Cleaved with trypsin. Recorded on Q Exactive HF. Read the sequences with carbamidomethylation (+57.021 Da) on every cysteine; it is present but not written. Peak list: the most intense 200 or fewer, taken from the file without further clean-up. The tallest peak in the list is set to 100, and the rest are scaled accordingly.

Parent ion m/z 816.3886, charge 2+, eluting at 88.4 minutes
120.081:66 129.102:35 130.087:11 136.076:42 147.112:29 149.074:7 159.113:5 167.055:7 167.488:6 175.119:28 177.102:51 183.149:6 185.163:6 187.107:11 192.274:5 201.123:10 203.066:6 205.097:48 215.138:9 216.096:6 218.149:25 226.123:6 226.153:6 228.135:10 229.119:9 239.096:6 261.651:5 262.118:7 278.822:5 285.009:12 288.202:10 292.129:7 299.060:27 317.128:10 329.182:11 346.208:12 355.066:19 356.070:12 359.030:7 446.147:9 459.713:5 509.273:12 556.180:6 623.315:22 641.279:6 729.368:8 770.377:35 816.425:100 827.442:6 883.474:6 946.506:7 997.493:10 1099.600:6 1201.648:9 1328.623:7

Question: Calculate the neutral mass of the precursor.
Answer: The neutral mass is 1630.763 Da, from (m/z − 1.00728) × 2.

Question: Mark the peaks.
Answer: 120.081: imm F; 129.102: y1-H2O; 130.087: y1-NH3; 136.076: imm Y; 147.112: y1; 159.113: VS-CO internal; 177.102: a2; 187.107: VS internal; 201.123: y2-NH3; 203.066: SD internal; 205.097: b2; 218.149: y2; 228.135: NI internal; 262.118: FN internal; 292.129: YQ internal; 329.182: y3-NH3; 346.208: y3; 446.147: SDEN internal; 509.273: y4; 623.315: y5; 770.377: y6; 883.474: y7; 997.493: y8; 1328.623: y11

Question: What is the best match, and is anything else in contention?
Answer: GFVSDENIFNYQAK - 99%

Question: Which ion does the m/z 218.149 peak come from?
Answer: m/z 218.149, ion y2, the last 2 residues (AK), charge 1+.

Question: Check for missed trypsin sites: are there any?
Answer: Zero missed sites.

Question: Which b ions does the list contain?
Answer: b2.

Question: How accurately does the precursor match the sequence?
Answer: The deviation from the calculated m/z of 816.3886 is -0.1 ppm.